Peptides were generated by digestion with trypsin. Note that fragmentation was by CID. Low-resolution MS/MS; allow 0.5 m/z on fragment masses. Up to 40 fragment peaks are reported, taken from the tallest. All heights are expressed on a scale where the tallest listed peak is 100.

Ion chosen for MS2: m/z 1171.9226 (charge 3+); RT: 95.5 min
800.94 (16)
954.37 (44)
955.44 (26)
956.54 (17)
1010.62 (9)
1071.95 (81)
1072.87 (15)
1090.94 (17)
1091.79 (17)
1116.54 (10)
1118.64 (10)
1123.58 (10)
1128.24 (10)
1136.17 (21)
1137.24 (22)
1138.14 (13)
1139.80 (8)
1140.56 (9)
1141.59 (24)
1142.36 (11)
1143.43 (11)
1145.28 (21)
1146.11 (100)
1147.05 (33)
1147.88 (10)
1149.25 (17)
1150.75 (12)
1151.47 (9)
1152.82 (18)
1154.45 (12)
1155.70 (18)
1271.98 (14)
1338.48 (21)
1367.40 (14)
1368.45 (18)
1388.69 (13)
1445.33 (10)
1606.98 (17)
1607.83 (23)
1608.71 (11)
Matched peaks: {"800.94": "y15^2+", "954.37": "y9", "955.44": "y9 M+1", "1010.62": "y19^2+", "1123.58": "y11-17", "1137.24": "y22-18^2+", "1140.56": "y11", "1146.11": "y22^2+"}
Proposed sequence: [+57.0215]-AATAPLLEAVDNLSAFASNPEFSSVPAQISPEGR
Match confidence: 0.30
Next best: AATAPLLEAVD[+57.0215]NLSAFASNPEFSSVPAQISPEGR [0.05]; something else [0.65]
The peaks do not settle the modification site.
Precursor neutral mass: 3512.746 Da